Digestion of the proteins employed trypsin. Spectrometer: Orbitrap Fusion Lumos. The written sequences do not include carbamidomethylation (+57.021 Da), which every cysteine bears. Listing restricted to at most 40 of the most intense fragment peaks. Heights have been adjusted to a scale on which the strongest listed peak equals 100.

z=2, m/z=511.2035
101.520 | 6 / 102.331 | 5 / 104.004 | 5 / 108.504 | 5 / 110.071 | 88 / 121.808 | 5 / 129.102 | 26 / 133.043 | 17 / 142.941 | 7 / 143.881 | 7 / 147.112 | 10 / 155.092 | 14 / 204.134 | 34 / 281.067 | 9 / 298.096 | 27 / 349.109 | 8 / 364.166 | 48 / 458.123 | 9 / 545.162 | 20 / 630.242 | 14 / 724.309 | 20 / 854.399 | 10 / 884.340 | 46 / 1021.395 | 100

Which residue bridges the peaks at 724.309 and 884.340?
Observed difference: 160.031. Matching residue: cysteine (C) with carbamidomethylation. Residue mass: 160.031.

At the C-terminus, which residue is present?
Lysine (K).

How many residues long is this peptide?
The peptide has 8 residues.

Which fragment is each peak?
147.11 y1 +K
204.13 y2 +G
364.17 y3 +C
724.31 y6 +CSI
884.34 y7 +C
298.10 b2 +HC
458.12 b3 +C
545.16 b4 +S
129.10 y1-H2O
1021.40 parent
110.07 imm. H
133.04 imm. C(cam)

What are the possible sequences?
- HCCSICGK	firm, 99%

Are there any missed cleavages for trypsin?
None present.

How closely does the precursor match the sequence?
The theoretical value, m/z 511.2042, yields a relative error of -1.5 ppm.

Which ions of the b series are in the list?
b2, b3 and b4.